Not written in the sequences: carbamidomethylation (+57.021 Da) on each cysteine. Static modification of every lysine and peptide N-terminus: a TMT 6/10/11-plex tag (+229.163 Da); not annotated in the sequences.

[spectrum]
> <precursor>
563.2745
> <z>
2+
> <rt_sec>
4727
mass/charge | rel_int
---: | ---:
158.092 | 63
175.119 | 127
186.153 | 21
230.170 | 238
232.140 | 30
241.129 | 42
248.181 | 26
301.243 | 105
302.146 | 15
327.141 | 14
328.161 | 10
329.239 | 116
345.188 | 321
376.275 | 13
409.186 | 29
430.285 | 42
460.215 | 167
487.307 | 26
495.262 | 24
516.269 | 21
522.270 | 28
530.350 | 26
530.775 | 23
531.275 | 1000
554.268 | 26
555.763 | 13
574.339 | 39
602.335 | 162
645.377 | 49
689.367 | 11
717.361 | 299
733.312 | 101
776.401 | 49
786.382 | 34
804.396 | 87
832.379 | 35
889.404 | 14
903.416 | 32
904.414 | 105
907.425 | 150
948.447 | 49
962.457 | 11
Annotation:
| m/z | ion |
|---|---|
| 158.092 | y_1-NH3 |
| 175.119 | y_1 |
| 230.170 | cleaved tag |
| 301.243 | a_1 |
| 329.239 | b_1 |
| 345.188 | y_3-CH4SO |
| 409.186 | y_3 |
| 430.285 | b_2 |
| 460.215 | y_4-CH4SO |
| 487.307 | b_3 |
| 531.275 | prec-CH4SO++ |
| 554.268 | prec-H2O++ |
| 574.339 | a_4 |
| 602.335 | b_4 |
| 689.367 | a_5 |
| 717.361 | b_5 |
| 733.312 | y_7-CH4SO |
| 776.401 | a_6 |
| 786.382 | b_6-H2O |
| 804.396 | b_6 |
ID: VTGDDSM(+15.99)R
P(correct): 99%
Other candidates: none found
Modified residues: oxidation on M7 | Precursor error: +0.9 ppm | Bond coverage: 7 of 7 | Protein match: Filamin-A (FLNA, P21333) | Precursor neutral mass: 1124.534 Da | Order not fixed by the main ion series: none

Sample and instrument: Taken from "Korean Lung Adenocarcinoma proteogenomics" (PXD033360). Organism(s): Homo sapiens. Conditions of this sample: material: lung tissue; clinical group: never-smoker lung adenocarcinoma without EGFR or ALK alteration; extract: tryptic peptides, high-pH reversed-phase fraction, global proteome; fraction: 19. Proteins were digested with trypsin. The fragmentation method was HCD, and the measurements were made on Q Exactive.